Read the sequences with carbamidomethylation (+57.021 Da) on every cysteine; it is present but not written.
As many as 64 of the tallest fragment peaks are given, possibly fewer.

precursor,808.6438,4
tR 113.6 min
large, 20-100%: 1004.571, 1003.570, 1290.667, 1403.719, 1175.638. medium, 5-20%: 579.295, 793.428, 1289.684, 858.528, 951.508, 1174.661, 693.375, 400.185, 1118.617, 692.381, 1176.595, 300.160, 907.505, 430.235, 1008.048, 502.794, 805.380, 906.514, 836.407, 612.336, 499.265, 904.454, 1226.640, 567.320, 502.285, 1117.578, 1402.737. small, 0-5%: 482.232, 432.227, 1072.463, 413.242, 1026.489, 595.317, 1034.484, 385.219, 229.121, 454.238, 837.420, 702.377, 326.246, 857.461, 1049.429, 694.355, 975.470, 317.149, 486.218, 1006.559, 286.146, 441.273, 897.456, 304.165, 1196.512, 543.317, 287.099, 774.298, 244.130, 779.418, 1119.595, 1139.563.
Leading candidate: GSTPSMSTITHSAHMDIFQNLAVDLDTEGR
P(correct): 60%
Measured neutral mass: 3230.546 Da
Explained peaks: y7 = 805.380; y8 = 904.454; b20++ = 1072.463; y9 = 975.470

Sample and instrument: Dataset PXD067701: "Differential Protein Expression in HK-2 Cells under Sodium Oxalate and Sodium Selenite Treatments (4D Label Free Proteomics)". The sample analysed here came from Homo sapiens. Conditions of this sample: strain: HK-2; material: cells. The protease used was trypsin. Setup: Q Exactive, HCD.